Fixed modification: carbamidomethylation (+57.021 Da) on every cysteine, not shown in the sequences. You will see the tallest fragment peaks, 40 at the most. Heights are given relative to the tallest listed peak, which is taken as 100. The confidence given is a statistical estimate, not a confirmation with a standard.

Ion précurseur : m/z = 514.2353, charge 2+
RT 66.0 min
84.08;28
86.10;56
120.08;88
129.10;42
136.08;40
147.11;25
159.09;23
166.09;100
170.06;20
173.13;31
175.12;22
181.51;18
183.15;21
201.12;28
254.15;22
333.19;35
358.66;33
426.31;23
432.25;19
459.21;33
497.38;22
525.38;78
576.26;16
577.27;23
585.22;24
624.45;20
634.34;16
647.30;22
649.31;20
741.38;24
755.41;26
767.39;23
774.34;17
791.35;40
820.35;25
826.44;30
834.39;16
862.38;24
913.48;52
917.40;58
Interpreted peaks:
* 166.09 = y1 +F
* 576.26 = b4
* 647.30 = b5 +A
* 791.35 = b7 +SG
* 862.38 = b8 +A
* 358.66 = b6-H2O++
* 834.39 = a8
* 120.08 = imm F
* 136.08 = imm Y
Putative peptide: HYQFASGAF (high, 95%)
PTMs: none
Molecular formula: C49H62N12O13
Matched intensity: 30%
Bond coverage: 4 of 8
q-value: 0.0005
Measured neutral mass: 1026.456 Da

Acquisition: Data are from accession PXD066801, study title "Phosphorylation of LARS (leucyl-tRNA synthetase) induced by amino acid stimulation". Sampled organism(s): Homo sapiens. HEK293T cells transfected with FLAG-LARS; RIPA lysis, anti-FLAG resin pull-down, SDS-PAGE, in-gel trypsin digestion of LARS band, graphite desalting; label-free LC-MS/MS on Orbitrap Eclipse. Conditions of this sample: strain: HEK293T; material: cells; genotype: overexpression of FLAG-tagged LARS; extract: anti-FLAG affinity purification, in-gel digest of LARS band. For digestion, trypsin was used. The instrument used was Orbitrap Eclipse.